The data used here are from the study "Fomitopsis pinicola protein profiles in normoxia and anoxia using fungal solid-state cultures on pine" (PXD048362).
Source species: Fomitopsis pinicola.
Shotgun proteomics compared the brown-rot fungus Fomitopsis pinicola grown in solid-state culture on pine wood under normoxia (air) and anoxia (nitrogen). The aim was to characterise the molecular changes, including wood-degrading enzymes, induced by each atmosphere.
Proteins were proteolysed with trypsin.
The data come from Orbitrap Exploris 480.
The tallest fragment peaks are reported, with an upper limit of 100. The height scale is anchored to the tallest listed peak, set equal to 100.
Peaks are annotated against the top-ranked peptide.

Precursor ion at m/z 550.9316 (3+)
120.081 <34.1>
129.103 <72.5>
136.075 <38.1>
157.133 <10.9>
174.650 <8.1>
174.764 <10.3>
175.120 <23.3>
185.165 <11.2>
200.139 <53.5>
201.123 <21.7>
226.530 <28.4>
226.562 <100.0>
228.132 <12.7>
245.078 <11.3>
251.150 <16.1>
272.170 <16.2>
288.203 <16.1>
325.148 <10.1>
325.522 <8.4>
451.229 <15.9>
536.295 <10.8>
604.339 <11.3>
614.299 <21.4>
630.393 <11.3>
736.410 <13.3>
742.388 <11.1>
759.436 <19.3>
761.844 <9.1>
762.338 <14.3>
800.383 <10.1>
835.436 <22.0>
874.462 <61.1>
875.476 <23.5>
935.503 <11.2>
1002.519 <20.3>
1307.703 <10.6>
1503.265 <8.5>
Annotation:
* 120.081 = imm(F)
* 136.075 = imm(Y)
* 175.120 = y1
* 325.148 = b5++
* 451.229 = y3
* 614.299 = y4
* 742.388 = y5
* 761.844 = y11++
* 1002.519 = y7
Peptide call: KFDEEPYKYFER
Assignment confidence: confident
Formula: C78H107N17O23; Monoisotopic mass: 1649.7726 Da; Error: +0.2 ppm; Protein: Uncharacterized protein (FOMPIDRAFT_1027245, S8FX09)